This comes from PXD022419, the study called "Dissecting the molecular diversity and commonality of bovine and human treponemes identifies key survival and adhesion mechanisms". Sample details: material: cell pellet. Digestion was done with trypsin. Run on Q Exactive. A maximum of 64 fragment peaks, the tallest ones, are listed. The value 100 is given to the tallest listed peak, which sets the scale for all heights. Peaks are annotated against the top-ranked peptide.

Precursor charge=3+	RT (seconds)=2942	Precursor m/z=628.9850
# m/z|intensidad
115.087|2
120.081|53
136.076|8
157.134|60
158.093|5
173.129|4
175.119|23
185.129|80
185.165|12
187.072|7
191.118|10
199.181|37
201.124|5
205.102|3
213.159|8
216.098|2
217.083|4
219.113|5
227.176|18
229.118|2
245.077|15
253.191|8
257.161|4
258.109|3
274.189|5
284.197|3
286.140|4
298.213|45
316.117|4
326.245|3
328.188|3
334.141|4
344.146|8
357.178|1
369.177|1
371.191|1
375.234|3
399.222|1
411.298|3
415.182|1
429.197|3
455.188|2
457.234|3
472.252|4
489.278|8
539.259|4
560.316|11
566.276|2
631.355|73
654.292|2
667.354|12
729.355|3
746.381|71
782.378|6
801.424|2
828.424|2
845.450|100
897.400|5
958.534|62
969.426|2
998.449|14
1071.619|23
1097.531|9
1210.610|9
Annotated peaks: 667.354 y6, 782.378 y7, 897.400 y8, 998.449 y9, 1097.531 y10, 1210.610 y11, 219.113 b2, 334.141 b3, 191.118 a2, 120.081 immonium F, 136.076 immonium Y
Proposed sequence: FADEVIIVTDDGSYGRK (almost certain, 99%)
PTMs: none
Chemical formula: C83H129N21O29
Calculated mass: 1883.9265 Da
Mass error: +3.5 ppm
Explained intensity: 15%
Backbone bonds with an ion: 8 of 16
Stretches of unproven order: F1-A2, E4-I6, G12-K17
Another precursor seems to contribute: AIIIVDAANTVR/2 at m/z 628.37, with 175.119 y1, 185.129 b2, 274.189 y2, 298.213 b3, 375.234 y3, 411.298 b4, 489.278 y4, 560.316 y5, 631.355 y6, 746.381 y7, 845.450 y8, 958.534 y9, 1071.619 y10